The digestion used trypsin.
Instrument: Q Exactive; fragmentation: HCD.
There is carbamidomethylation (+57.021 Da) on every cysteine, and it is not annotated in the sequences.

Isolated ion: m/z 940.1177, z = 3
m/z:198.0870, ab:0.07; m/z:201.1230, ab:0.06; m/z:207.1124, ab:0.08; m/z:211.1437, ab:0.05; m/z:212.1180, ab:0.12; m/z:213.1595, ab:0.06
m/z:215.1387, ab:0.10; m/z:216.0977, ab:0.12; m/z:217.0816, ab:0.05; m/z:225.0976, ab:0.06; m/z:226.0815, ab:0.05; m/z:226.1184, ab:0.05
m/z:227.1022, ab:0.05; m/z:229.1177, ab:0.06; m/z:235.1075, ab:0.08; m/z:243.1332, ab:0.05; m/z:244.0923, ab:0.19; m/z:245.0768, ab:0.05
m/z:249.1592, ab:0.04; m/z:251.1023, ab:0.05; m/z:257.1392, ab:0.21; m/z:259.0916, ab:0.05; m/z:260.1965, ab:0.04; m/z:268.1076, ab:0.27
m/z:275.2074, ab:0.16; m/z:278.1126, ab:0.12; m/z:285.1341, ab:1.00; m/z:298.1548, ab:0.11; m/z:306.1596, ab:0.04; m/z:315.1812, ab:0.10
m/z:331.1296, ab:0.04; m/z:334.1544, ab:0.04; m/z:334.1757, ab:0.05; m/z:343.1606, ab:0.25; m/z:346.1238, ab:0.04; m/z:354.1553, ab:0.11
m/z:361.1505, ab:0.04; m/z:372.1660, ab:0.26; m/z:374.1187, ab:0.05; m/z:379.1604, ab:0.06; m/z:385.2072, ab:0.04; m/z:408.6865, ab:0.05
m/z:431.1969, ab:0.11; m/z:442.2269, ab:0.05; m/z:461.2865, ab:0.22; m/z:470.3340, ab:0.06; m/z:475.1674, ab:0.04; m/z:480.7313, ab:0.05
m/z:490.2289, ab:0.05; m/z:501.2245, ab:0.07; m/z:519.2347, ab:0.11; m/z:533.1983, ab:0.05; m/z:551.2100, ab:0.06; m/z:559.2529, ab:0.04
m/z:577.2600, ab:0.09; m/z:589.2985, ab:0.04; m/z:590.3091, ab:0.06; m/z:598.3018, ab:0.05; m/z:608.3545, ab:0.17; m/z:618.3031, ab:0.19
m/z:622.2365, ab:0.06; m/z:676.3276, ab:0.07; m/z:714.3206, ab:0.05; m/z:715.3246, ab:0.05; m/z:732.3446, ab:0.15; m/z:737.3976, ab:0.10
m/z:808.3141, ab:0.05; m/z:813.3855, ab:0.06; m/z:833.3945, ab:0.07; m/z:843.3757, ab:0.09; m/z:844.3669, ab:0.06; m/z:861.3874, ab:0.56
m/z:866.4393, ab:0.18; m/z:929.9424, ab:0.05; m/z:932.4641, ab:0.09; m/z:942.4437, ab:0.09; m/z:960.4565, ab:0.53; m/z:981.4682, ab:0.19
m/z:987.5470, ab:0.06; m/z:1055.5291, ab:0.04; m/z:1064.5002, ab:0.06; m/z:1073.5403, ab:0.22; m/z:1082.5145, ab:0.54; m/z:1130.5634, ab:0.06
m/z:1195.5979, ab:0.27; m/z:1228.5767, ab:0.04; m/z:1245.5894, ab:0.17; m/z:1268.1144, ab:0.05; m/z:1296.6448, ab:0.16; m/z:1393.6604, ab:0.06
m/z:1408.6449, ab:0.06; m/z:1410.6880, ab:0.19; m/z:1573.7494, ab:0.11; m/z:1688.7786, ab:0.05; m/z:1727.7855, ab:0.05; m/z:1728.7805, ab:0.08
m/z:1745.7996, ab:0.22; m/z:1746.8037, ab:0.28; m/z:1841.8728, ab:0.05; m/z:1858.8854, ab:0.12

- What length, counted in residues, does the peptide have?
  Length: 23 residues.

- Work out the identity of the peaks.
  275.2074	y2
461.2865	y3
608.3545	y4
737.3976	y5
866.4393	y6
981.4682	y7
1082.5145	y8
1195.5979	y9
598.3018	y9^2+
1296.6448	y10
1410.6880	y11
1573.7494	y12
1688.7786	y13
1745.7996	y14
1858.8854	y15
929.9424	y15^2+
285.1341	b2
372.1660	b3
519.2347	b4
618.3031	b5
732.3446	b6
861.3874	b7
431.1969	b7^2+
960.4565	b8
480.7313	b8^2+
1073.5403	b9
1130.5634	b10
1245.5894	b11
1408.6449	b12
1064.5002	y8-H2O
589.2985	y9-H2O^2+
1393.6604	y11-NH3
1727.7855	y14-H2O
1728.7805	y14-NH3
1841.8728	y15-NH3
354.1553	b3-H2O
501.2245	b4-H2O
715.3246	b6-NH3
843.3757	b7-H2O
844.3669	b7-NH3
942.4437	b8-H2O
1055.5291	b9-H2O
257.1392	a2
590.3091	a5
833.3945	a7
932.4641	a8
198.0870	int. NT-H2O
201.1230	int. EV-CO
207.1124	int. SF-CO
213.1595	int. VI
215.1387	int. TL
216.0977	int. NT
217.0816	int. TD
225.0976	int. HS
226.0815	int. NE-H2O
229.1177	int. EV
235.1075	int. SF
244.0923	int. NE
245.0768	int. DE
259.0916	int. EE
278.1126	int. YN
306.1596	int. FW-CO
315.1812	int. WK
334.1544	int. FW
334.1757	int. SFV
343.1606	int. VNE
346.1238	int. TDE
361.1505	int. YNT-H2O
374.1187	int. DEE
379.1604	int. YNT
385.2072	int. VIGD
442.2269	int. VNEV
475.1674	int. TDEE
490.2289	int. FVNE
1746.8037	y14 13C

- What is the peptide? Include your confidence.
  * FHSFVNEVIGDYNTLTDEEFWKK - 99%